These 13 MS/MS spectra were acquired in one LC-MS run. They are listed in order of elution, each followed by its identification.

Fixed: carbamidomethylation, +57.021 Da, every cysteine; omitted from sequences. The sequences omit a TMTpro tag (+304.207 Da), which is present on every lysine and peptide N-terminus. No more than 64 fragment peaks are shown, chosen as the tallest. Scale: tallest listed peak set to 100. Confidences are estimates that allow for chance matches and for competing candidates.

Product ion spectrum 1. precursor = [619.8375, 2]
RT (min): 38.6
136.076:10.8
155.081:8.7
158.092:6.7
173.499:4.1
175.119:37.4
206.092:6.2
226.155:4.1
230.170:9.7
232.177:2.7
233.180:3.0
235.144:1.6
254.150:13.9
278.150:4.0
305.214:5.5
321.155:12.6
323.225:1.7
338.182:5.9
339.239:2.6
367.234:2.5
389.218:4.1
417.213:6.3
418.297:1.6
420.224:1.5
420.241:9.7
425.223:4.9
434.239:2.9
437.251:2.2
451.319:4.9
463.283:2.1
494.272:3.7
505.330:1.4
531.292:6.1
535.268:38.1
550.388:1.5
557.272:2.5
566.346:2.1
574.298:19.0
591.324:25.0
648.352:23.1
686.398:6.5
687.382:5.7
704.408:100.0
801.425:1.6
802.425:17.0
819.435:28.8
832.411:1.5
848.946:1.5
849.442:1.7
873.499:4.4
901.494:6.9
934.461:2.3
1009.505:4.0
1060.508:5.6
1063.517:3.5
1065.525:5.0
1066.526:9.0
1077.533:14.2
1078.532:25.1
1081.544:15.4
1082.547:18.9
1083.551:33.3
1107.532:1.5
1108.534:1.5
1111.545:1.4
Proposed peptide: DDLPGVYR
Confidence: 99%
Annotation:
- 136.08: Imm-Y
- 155.08: internal PG
- 158.09: y(1)-NH3
- 175.12: y(1)
- 254.15: internal PGV
- 305.21: cleaved tag
- 321.16: y(2)-NH3
- 338.18: y(2)
- 367.23: internal LPGV
- 417.21: internal PGVY
- 420.22: y(3)-NH3
- 420.24: b(1)
- 437.25: y(3)
- 494.27: y(4)
- 535.27: b(2)
- 574.30: y(5)-NH3
- 591.32: y(5)
- 648.35: b(3)
- 687.38: y(6)-NH3
- 704.41: y(6)
- 801.43: y(7)-H2O
- 802.43: b(5)
- 819.44: y(7)
- 873.50: a(6)
- 901.49: b(6)

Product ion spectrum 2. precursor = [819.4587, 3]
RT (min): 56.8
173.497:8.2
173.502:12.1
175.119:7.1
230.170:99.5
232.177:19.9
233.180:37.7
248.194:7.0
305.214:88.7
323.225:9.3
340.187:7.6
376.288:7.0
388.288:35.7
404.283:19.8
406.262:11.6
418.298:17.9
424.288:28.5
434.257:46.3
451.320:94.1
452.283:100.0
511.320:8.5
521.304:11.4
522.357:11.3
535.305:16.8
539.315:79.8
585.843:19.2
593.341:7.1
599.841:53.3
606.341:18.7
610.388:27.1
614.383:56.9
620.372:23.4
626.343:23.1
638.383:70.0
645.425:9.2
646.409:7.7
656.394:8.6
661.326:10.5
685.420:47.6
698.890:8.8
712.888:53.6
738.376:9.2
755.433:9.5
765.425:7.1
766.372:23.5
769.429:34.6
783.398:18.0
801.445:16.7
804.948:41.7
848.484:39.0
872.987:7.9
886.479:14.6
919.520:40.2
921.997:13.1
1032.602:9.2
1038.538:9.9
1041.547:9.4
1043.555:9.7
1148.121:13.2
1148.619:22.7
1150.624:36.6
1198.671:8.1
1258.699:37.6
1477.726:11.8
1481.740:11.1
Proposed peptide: ETACKPEIAYAYK
Confidence: 99%
Annotation:
- 305.21: cleaved tag
- 340.19: internal PEI
- 406.26: a(1)
- 434.26: b(1)
- 451.32: y(1)
- 535.31: b(2)
- 599.84: b(5)(2+)
- 606.34: b(3)
- 614.38: y(2)
- 685.42: y(3)
- 712.89: b(7)(2+)
- 738.38: a(4)
- 765.43: internal TACK
- 766.37: b(4)
- 769.43: b(8)(2+)
- 804.95: b(9)(2+)
- 848.48: y(4)
- 886.48: b(10)(2+)
- 919.52: y(5)
- 922.00: b(11)(2+)
- 1032.60: y(6)
- 1198.67: b(5)
- 1258.70: y(8)

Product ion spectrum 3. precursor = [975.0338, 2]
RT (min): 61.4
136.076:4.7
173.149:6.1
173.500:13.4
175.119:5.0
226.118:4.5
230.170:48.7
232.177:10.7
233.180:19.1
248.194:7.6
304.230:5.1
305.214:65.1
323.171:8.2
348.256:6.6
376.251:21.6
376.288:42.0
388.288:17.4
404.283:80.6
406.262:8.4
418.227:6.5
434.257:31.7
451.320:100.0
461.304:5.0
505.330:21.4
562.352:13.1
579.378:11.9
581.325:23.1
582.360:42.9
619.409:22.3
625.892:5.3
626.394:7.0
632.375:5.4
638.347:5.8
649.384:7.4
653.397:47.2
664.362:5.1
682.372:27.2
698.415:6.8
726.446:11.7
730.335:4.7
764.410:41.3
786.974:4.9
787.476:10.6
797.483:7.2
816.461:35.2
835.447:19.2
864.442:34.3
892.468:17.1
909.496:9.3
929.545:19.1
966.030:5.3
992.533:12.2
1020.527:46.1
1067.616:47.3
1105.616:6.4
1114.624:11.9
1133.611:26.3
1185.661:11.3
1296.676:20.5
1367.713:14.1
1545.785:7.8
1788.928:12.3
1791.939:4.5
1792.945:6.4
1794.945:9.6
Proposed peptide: VTGSDAGQLYAMK
Confidence: 99%
Annotation:
- 136.08: Imm-Y
- 305.21: cleaved tag
- 376.29: a(1)
- 404.28: b(1)
- 451.32: y(1)
- 505.33: b(2)
- 562.35: b(3)
- 582.36: y(2)
- 649.38: b(4)
- 653.40: y(3)
- 764.41: b(5)
- 816.46: y(4)
- 835.45: b(6)
- 892.47: b(7)
- 929.55: y(5)
- 966.03: precursor-H2O(2+)
- 992.53: a(8)
- 1020.53: b(8)
- 1105.62: a(9)
- 1114.62: y(7)
- 1133.61: b(9)
- 1185.66: y(8)
- 1296.68: b(10)
- 1367.71: b(11)
- 1545.79: y(12)

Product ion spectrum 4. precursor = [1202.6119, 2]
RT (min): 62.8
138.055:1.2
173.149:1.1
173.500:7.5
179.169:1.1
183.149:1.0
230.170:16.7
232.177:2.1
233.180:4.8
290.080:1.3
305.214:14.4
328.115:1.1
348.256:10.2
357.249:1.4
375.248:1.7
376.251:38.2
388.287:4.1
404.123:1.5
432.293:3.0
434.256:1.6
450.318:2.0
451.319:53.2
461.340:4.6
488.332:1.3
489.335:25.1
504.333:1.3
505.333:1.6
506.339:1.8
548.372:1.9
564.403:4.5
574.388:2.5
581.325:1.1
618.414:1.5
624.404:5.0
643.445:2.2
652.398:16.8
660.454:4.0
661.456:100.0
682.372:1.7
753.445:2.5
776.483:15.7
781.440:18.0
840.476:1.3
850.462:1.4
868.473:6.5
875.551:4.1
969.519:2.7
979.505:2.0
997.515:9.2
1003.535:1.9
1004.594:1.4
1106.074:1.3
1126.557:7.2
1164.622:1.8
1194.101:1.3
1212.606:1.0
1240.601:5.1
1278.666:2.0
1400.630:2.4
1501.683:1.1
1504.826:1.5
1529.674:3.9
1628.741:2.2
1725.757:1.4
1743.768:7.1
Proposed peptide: ALYESEENCEVDPIK
Confidence: 99%
Annotation:
- 290.08: internal CE
- 305.21: cleaved tag
- 348.26: a(1)
- 376.25: b(1)
- 404.12: internal ENC
- 451.32: y(1)
- 461.34: a(2)
- 489.34: b(2)
- 564.40: y(2)
- 624.40: a(3)
- 643.45: y(3)-H2O
- 652.40: b(3)
- 661.46: y(3)
- 753.45: a(4)
- 776.48: y(4)
- 781.44: b(4)
- 840.48: a(5)
- 850.46: b(5)-H2O
- 868.47: b(5)
- 875.55: y(5)
- 969.52: a(6)
- 979.51: b(6)-H2O
- 997.52: b(6)
- 1004.59: y(6)
- 1126.56: b(7)
- 1164.62: y(7)
- 1194.10: precursor-NH3(2+)
- 1212.61: a(8)
- 1240.60: b(8)
- 1278.67: y(8)
- 1400.63: b(9)
- 1501.68: a(10)
- 1529.67: b(10)
- 1628.74: b(11)
- 1725.76: b(12)-H2O
- 1743.77: b(12)

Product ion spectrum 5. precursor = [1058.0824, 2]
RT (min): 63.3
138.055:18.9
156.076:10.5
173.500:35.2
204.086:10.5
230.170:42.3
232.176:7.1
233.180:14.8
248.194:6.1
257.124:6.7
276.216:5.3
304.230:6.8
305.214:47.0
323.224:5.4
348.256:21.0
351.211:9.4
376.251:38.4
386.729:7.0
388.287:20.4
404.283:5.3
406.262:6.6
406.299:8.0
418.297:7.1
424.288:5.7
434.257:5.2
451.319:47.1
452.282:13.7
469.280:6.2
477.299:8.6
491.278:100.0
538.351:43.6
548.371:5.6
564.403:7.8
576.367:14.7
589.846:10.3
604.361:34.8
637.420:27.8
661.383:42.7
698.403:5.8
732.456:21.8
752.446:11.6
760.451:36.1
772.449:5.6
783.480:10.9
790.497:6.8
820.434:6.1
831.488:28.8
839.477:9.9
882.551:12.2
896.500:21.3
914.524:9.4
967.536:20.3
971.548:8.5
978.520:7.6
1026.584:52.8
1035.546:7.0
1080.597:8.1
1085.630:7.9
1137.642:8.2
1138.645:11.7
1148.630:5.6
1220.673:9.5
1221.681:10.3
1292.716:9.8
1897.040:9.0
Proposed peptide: ADIGVAM[Oxidation]GIAGSDVSK
Confidence: 99%
Annotation:
- 305.21: cleaved tag
- 348.26: a(1)
- 376.25: b(1)
- 451.32: y(1)
- 491.28: b(2)
- 538.35: y(2)
- 576.37: a(3)
- 604.36: b(3)
- 637.42: y(3)
- 661.38: b(4)
- 732.46: a(5)
- 752.45: y(4)
- 760.45: b(5)
- 831.49: b(6)
- 839.48: y(5)
- 896.50: y(6)
- 914.52: b(7)-CH4SO
- 967.54: y(7)
- 971.55: b(8)-CH4SO
- 978.52: b(7)
- 1035.55: b(8)
- 1137.64: y(9)
- 1148.63: b(9)
- 1220.67: y(10)-CH4SO
- 1221.68: y(10)-CH4SO M+1

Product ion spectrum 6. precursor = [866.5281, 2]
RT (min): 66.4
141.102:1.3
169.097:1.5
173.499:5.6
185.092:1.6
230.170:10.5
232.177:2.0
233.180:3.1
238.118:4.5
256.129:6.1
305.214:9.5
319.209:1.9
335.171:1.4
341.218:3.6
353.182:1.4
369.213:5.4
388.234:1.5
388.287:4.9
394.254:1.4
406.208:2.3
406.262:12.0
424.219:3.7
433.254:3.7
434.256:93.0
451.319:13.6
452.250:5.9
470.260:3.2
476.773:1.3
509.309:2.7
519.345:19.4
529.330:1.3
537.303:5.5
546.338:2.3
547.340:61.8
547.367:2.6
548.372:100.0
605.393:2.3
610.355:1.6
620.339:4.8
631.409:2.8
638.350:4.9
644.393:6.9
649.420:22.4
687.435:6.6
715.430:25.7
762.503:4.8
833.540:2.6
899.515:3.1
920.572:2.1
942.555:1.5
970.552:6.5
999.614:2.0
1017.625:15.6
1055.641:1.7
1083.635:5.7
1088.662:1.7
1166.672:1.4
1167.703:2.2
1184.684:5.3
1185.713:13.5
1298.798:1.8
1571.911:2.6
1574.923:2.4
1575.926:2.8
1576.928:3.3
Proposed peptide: EIPAPSALTPK
Confidence: 99%
Annotation:
- 141.10: internal PA-CO
- 169.10: internal PA
- 185.09: internal PS
- 238.12: internal APS-H2O
- 256.13: internal APS
- 305.21: cleaved tag
- 353.18: internal PAPS
- 369.21: internal PSAL
- 406.26: a(1)
- 424.22: internal PAPSA
- 434.26: b(1)
- 451.32: y(1)
- 470.26: internal PSALT
- 519.35: a(2)
- 529.33: b(2)-H2O
- 537.30: internal PAPSAL
- 547.34: b(2)
- 548.37: y(2)
- 631.41: y(3)-H2O
- 644.39: b(3)
- 649.42: y(3)
- 687.44: a(4)
- 715.43: b(4)
- 762.50: y(4)
- 833.54: y(5)
- 899.52: b(6)
- 920.57: y(6)
- 942.56: a(7)
- 970.55: b(7)
- 999.61: y(7)-H2O
- 1017.63: y(7)
- 1055.64: a(8)
- 1083.64: b(8)
- 1088.66: y(8)
- 1166.67: b(9)-H2O
- 1167.70: y(9)-H2O
- 1184.68: b(9)
- 1185.71: y(9)
- 1298.80: y(10)

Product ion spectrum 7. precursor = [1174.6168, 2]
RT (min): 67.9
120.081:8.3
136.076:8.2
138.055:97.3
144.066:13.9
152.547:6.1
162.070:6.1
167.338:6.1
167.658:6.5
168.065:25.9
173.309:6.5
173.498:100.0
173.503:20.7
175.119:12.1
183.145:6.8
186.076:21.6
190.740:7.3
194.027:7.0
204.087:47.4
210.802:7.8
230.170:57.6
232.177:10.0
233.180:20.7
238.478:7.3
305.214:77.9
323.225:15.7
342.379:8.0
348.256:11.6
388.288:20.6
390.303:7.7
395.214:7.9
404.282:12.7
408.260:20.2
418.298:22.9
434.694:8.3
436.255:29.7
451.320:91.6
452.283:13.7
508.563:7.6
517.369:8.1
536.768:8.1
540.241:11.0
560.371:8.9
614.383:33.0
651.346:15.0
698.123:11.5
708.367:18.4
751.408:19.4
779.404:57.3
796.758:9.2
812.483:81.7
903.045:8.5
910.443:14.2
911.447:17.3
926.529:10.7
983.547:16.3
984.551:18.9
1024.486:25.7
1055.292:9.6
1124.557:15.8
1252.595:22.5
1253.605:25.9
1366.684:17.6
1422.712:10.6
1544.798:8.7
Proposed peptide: MTNGAMNVEIGNPTYK
Confidence: 99%
Annotation:
- 136.08: Imm-Y
- 305.21: cleaved tag
- 408.26: a(1)
- 436.26: b(1)
- 451.32: y(1)
- 614.38: y(2)
- 651.35: b(3)
- 708.37: b(4)
- 751.41: a(5)
- 779.40: b(5)
- 812.48: y(4)
- 910.44: b(6)
- 926.53: y(5)
- 983.55: y(6)
- 984.55: y(6) M+1
- 1024.49: b(7)
- 1252.60: b(9)
- 1253.61: b(9) M+1
- 1422.71: b(11)

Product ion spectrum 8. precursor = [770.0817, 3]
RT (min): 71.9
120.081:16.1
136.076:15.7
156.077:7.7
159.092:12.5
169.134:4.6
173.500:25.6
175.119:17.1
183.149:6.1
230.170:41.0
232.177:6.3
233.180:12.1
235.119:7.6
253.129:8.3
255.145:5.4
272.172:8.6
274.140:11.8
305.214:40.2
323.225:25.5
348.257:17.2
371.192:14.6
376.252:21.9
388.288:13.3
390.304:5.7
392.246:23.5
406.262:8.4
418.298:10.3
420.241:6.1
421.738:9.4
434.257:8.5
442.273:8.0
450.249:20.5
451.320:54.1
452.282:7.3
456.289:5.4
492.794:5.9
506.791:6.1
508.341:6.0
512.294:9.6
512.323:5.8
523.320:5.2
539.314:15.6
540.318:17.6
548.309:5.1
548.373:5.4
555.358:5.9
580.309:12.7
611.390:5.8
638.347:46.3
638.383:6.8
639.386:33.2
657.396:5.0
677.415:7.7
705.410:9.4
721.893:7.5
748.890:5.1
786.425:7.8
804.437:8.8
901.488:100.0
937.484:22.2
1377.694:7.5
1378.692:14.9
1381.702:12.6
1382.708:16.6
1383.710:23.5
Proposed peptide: TIDAHGLM[Oxidation]VLPGGVDVHTR
Confidence: 90%
Annotation:
- 175.12: y(1)
- 305.21: cleaved tag
- 406.26: b(1)
- 421.74: b(5)(2+)
- 450.25: b(6)(2+)
- 506.79: b(7)(2+)
- 512.29: y(4)
- 580.31: b(8)(2+)
- 677.42: a(4)
- 705.41: b(4)
- 937.48: y(9)

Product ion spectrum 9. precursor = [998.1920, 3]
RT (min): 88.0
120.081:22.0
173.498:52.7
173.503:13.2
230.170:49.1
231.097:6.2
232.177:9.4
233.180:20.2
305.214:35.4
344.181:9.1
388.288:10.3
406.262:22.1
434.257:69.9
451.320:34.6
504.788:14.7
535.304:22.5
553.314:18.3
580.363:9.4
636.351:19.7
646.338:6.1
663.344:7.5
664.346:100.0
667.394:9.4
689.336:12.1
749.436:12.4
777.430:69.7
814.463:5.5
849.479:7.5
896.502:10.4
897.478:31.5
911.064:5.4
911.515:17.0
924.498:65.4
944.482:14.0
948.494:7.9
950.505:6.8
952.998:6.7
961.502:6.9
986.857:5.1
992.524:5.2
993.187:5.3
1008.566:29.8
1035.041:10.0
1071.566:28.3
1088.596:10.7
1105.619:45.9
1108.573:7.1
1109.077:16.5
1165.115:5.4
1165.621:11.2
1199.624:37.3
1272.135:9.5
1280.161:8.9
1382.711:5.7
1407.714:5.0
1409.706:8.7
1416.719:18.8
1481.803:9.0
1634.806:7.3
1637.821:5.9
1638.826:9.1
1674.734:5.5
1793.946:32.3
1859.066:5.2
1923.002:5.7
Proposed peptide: ETEIFFQPSQGYRPPPFSEK
Confidence: 99%
Annotation:
- 120.08: Imm-F
- 231.10: internal TE
- 305.21: cleaved tag
- 344.18: internal TEI
- 406.26: a(1)
- 434.26: b(1)
- 451.32: y(1)
- 504.79: y(6)(2+)
- 535.30: b(2)
- 553.31: y(7)(2+)
- 580.36: y(2)
- 636.35: a(3)
- 646.34: b(3)-H2O
- 664.35: b(3)
- 667.39: y(3)
- 689.34: internal PSQGYR
- 749.44: a(4)
- 777.43: b(4)
- 814.46: y(4)
- 896.50: a(5)
- 897.48: y(13)(2+)
- 911.52: y(5)
- 924.50: b(5)
- 944.48: b(13)(2+)
- 953.00: y(14)-NH3(2+)
- 961.50: y(14)(2+)
- 992.52: precursor-NH3(3+)
- 1008.57: y(6)
- 1035.04: y(15)(2+)
- 1071.57: b(6)
- 1088.60: y(7)-NH3
- 1105.62: y(7)
- 1108.57: y(16)(2+)
- 1109.08: y(16)(2+) M+1
- 1165.12: y(17)(2+)
- 1165.62: y(17)(2+) M+1
- 1199.62: b(7)
- 1280.16: y(19)(2+)
- 1481.80: y(10)
- 1793.95: y(13)

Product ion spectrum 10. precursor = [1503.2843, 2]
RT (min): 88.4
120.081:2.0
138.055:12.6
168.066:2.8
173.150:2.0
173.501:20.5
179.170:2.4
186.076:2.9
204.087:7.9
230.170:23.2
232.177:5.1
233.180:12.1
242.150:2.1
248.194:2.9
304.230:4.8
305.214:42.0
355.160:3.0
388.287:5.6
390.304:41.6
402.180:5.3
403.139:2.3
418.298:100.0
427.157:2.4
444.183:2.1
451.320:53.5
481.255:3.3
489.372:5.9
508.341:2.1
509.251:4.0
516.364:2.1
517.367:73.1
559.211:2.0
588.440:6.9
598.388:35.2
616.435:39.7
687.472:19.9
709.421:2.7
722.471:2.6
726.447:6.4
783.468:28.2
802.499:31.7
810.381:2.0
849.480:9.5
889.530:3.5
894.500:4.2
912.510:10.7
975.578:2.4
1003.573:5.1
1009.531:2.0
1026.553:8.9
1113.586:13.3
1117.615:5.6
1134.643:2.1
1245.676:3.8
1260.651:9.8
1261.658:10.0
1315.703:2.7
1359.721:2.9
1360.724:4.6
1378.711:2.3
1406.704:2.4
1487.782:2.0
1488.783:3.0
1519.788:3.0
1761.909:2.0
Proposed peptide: IVVADSNNQCIQVFSNEGQFK
Confidence: 99%
Annotation:
- 120.08: Imm-F
- 242.15: internal IQ
- 305.21: cleaved tag
- 390.30: a(1)
- 402.18: internal QCI
- 403.14: internal NQC
- 418.30: b(1)
- 444.18: internal SNNQ
- 451.32: y(1)
- 489.37: a(2)
- 517.37: b(2)
- 588.44: a(3)
- 598.39: y(2)
- 616.44: b(3)
- 687.47: b(4)
- 709.42: y(3)-NH3
- 726.45: y(3)
- 783.47: y(4)
- 802.50: b(5)
- 889.53: b(6)
- 894.50: y(5)-H2O
- 912.51: y(5)
- 975.58: a(7)
- 1003.57: b(7)
- 1009.53: y(6)-NH3
- 1026.55: y(6)
- 1113.59: y(7)
- 1117.62: b(8)
- 1245.68: b(9)
- 1260.65: y(8)
- 1261.66: y(8) M+1
- 1359.72: y(9)
- 1360.72: y(9) M+1
- 1487.78: y(10)
- 1488.78: y(10) M+1

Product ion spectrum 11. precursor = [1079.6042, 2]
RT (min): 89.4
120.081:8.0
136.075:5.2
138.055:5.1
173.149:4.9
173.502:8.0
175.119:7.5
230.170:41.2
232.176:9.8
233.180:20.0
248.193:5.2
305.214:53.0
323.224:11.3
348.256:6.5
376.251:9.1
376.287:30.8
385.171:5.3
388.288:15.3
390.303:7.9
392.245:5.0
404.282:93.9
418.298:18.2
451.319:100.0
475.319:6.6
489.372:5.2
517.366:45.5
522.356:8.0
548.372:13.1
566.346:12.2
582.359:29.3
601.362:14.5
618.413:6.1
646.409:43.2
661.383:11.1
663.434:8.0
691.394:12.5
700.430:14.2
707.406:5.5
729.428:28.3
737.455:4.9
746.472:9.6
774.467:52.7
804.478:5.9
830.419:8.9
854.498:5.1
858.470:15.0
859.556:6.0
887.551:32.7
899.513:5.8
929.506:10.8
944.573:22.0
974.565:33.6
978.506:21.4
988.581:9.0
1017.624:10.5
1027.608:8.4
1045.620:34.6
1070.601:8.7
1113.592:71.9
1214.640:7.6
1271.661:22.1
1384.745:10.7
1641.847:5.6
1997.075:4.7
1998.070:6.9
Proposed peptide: VIEQLGTPSAEFMK
Confidence: 99%
Annotation:
- 120.08: Imm-F
- 305.21: cleaved tag
- 376.29: a(1)
- 385.17: internal PSAE
- 404.28: b(1)
- 451.32: y(1)
- 489.37: a(2)
- 517.37: b(2)
- 582.36: y(2)
- 618.41: a(3)
- 646.41: b(3)
- 729.43: y(3)
- 746.47: a(4)
- 774.47: b(4)
- 858.47: y(4)
- 859.56: a(5)
- 887.55: b(5)
- 929.51: y(5)
- 944.57: b(6)
- 1017.62: a(7)
- 1027.61: b(7)-H2O
- 1045.62: b(7)
- 1070.60: precursor-H2O(2+)
- 1113.59: y(7)
- 1214.64: y(8)
- 1271.66: y(9)
- 1384.75: y(10)
- 1641.85: y(12)

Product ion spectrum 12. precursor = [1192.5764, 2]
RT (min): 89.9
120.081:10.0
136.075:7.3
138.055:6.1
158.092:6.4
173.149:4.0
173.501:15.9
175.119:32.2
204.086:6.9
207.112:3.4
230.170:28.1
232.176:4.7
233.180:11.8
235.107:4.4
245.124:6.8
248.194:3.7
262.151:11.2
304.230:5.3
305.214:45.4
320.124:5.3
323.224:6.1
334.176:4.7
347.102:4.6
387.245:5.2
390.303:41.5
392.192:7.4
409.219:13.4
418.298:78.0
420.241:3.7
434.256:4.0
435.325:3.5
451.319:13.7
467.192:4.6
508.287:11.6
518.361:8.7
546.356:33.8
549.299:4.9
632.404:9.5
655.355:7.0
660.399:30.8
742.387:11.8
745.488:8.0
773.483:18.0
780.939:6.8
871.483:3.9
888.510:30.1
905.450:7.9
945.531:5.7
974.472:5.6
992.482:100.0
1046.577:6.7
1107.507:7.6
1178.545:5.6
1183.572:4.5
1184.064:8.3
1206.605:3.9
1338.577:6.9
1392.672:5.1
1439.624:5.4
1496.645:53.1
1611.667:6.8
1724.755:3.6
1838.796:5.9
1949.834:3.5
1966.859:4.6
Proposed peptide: LQNLDGTCADSYSFVFSR
Confidence: 99%
Annotation:
- 120.08: Imm-F
- 136.08: Imm-Y
- 158.09: y(1)-NH3
- 175.12: y(1)
- 207.11: internal SF-CO
- 235.11: internal SF
- 245.12: y(2)-NH3
- 262.15: y(2)
- 305.21: cleaved tag
- 334.18: internal SFV
- 347.10: internal CAD
- 390.30: a(1)
- 392.19: y(3)-NH3
- 409.22: y(3)
- 418.30: b(1)
- 508.29: y(4)
- 518.36: a(2)
- 546.36: b(2)
- 632.40: a(3)
- 655.36: y(5)
- 660.40: b(3)
- 742.39: y(6)
- 745.49: a(4)
- 773.48: b(4)
- 871.48: b(5)-NH3
- 888.51: b(5)
- 905.45: y(7)
- 945.53: b(6)
- 974.47: y(8)-H2O
- 992.48: y(8)
- 1046.58: b(7)
- 1107.51: y(9)
- 1178.55: y(10)
- 1183.57: precursor-H2O(2+)
- 1184.06: precursor-NH3(2+)
- 1206.61: b(8)
- 1338.58: y(11)
- 1392.67: b(10)
- 1439.62: y(12)
- 1496.65: y(13)
- 1611.67: y(14)
- 1724.76: y(15)
- 1838.80: y(16)
- 1949.83: y(17)-NH3
- 1966.86: y(17)

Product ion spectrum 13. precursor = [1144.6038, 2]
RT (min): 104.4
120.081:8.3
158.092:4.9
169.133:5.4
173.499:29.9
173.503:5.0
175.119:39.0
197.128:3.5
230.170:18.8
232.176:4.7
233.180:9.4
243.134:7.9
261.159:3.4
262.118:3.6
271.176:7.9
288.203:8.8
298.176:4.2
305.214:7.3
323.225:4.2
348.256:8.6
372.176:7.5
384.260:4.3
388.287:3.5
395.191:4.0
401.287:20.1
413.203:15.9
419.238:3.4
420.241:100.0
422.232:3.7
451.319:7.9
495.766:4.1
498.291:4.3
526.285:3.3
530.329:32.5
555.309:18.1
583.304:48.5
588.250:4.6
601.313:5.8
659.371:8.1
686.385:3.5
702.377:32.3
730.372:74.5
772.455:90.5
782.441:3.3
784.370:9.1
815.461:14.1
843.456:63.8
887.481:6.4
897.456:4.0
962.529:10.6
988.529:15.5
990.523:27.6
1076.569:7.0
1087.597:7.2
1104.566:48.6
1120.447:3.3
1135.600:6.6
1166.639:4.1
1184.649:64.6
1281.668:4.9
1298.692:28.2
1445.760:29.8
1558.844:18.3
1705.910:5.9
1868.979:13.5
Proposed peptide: DYFLFNPVTDIEEIIR
Confidence: 99%
Annotation:
- 120.08: Imm-F
- 158.09: y(1)-NH3
- 169.13: internal PV-CO
- 175.12: y(1)
- 197.13: internal PV
- 243.13: internal IE
- 261.16: internal FL
- 262.12: internal FN
- 271.18: y(2)-NH3
- 288.20: y(2)
- 298.18: internal PVT
- 305.21: cleaved tag
- 372.18: internal IEE
- 384.26: y(3)-NH3
- 401.29: y(3)
- 413.20: internal PVTD
- 420.24: b(1)
- 526.29: internal PVTDI
- 530.33: y(4)
- 555.31: a(2)
- 583.30: b(2)
- 659.37: y(5)
- 702.38: a(3)
- 730.37: b(3)
- 772.46: y(6)
- 815.46: a(4)
- 843.46: b(4)
- 887.48: y(7)
- 962.53: a(5)
- 988.53: y(8)
- 990.52: b(5)
- 1076.57: a(6)
- 1087.60: y(9)
- 1104.57: b(6)
- 1135.60: precursor-H2O(2+)
- 1166.64: y(10)-H2O
- 1184.65: y(10)
- 1281.67: y(11)-NH3
- 1298.69: y(11)
- 1445.76: y(12)
- 1558.84: y(13)
- 1705.91: y(14)
- 1868.98: y(15)

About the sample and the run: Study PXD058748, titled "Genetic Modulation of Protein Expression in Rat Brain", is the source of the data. Biological source: Rattus norvegicus. Experimental condition: material: whole brain. Protease: trypsin. MS/MS on Orbitrap Fusion, fragmentation by HCD.